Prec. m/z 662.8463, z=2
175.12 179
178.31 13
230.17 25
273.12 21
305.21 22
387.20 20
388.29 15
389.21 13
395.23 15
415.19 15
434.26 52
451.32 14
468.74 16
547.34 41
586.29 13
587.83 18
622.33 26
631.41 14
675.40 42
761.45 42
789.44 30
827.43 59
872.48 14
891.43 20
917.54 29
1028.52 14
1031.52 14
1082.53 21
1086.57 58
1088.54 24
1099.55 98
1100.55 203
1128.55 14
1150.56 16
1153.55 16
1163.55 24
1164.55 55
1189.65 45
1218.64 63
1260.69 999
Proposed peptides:
* [TMTpro]-ELQNM[Oxidation]VDR | confident, 99%
Chemical formula: C48[13C]7H94N14[15N]2O19S; Calculated monoisotopic mass: 1323.6777 Da; Bonds covered: 6 of 7; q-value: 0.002; From protein: FYVE and coiled-coil domain-containing protein 1 (Fyco1, Q8VDC1); Position in protein: 588-595; Observed mass: 1323.678 Da; Residues the ladder does not order: V6-D7
Interpreted peaks:
175.12 → y1
827.43 → y7-CH4SO
434.26 → b1
761.45 → a4
675.40 → b3
547.34 → b2
789.44 → b4
305.21 → tag ion
273.12 → y2-NH3
891.43 → y7
1150.56 → b7
872.48 → b5-CH4SO
389.21 → y3
586.29 → y5-CH4SO

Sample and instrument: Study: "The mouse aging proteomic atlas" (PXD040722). The sample was obtained from Mus musculus. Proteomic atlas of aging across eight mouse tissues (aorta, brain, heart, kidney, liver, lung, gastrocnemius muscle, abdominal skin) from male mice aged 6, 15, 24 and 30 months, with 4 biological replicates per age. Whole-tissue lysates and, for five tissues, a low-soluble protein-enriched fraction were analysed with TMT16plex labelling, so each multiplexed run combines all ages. Experimental condition: strain: C57BL/6J; genotype: wild type; mixed in run: ages 6, 15, 24 and 30 months. Protease: trypsin. Acquired on Orbitrap Fusion Lumos.